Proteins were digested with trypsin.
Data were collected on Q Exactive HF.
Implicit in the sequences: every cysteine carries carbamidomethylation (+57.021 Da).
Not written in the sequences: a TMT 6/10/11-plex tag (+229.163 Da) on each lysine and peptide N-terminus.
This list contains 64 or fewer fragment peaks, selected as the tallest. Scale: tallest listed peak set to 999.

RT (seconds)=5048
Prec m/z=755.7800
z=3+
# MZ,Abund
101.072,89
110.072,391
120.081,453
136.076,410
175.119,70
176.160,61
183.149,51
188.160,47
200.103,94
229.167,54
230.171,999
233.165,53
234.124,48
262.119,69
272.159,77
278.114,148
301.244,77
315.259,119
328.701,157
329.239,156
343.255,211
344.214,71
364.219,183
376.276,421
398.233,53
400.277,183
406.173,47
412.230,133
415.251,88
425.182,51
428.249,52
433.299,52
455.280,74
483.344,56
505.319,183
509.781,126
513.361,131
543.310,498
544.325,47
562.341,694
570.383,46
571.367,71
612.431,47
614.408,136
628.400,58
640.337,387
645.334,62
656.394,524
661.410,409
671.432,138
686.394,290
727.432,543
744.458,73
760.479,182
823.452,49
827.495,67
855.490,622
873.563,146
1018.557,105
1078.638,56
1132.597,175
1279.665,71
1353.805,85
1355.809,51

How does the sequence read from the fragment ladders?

Precursor m/z 755.7800, charge 3+, neutral mass 2264.318 Da.

y series, C-terminal end first, starting from the mass of water plus a proton (19.018):
y1 376.276: +357.258 = K(+229.16)
y2 505.319: +129.043 = E
y3 562.341: +57.022 = G
y4 661.410: +99.069 = V
y5 760.479: +99.069 = V
y6 873.563: +113.084 = L/I
Delta (MH+ - last y): 1391.76 = a stretch that the mass alone does not identify

The b series is read from the N-terminus and starts from a proton (1.007):
b1 344.214: +343.207 = N with the terminal +229.16
b2 415.251: +71.037 = A
b3 543.310: +128.059 = Q
b4 656.394: +113.084 = L/I
b5 727.432: +71.038 = A
b6 855.490: +128.058 = Q
b7 1018.557: +163.067 = Y
b8 1132.597: +114.040 = N
b9 1279.665: +147.068 = F

Between the cleavages of b 1279.665 and y 873.563, by the precursor mass: 113.10 = L/I

Spectrum assigned to NAQLAQYNFILVVGEK (calc. 2264.293 Da). Note that the steps do not separate L from I.

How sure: fairly high
Fragment ions: {"imm. Q": 101.072, "imm. F": 120.081, "imm. Y": 136.076, "AQ internal": 200.103, "cleaved tag": 230.171, "NF-28 internal": 234.124, "NF internal": 262.119, "YN internal": 278.114, "b1": 344.214, "y1": 376.276, "QYN internal": 406.173, "b2": 415.251, "YNF internal": 425.182, "y2": 505.319, "b3": 543.310, "y3-18": 544.325, "y3": 562.341, "a4": 628.400, "b4": 656.394, "y4": 661.410, "b5": 727.432, "y5": 760.479, "a6": 827.495, "b6": 855.490, "y6": 873.563, "b7": 1018.557, "b8": 1132.597, "b9": 1279.665}